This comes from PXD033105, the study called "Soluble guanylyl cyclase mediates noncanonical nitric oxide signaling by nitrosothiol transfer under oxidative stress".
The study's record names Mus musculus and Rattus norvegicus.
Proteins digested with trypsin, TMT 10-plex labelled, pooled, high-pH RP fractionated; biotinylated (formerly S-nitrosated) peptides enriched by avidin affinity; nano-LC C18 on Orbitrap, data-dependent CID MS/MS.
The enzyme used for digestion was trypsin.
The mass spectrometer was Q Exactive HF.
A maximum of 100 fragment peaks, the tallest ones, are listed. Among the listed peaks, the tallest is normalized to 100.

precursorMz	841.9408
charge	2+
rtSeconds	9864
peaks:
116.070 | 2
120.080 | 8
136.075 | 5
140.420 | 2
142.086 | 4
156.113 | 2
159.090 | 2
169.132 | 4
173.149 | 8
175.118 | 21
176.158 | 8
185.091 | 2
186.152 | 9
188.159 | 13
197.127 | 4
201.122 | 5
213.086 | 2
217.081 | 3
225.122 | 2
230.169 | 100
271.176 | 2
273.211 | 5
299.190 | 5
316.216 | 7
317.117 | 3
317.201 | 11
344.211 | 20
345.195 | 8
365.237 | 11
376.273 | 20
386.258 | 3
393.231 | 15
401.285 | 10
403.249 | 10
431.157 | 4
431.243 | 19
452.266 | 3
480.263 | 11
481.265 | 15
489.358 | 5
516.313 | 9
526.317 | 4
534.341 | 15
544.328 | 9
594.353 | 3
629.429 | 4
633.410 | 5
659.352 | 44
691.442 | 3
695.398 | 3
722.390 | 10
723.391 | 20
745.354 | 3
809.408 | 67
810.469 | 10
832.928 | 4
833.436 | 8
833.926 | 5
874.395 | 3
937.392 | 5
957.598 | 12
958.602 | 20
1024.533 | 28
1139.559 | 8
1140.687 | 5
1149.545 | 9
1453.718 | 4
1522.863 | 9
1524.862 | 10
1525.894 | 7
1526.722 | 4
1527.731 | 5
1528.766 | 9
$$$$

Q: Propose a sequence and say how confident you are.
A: [TMT6plex]-NSLDC[Methylthio]EIVSAK[TMT6plex] (99%)

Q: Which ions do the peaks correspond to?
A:
376.27,y1
534.34,y3
633.41,y4
1024.53,y7
1139.56,y8
344.21,b1
431.24,b2
544.33,b3
659.35,b4
937.39,b6
1149.55,b8
365.24,y5-NH3 2+
526.32,b3-H2O
316.22,a1
403.25,a2
833.44,p-NH3 2+
230.17,tag ion

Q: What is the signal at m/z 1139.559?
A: For m/z 1139.559, the assignment is y8: the last 8 residues (DCEIVSAK), charge 1+.

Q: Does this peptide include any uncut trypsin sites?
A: Zero.

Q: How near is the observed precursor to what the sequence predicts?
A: Calc. m/z 841.9465, error -6.8 ppm.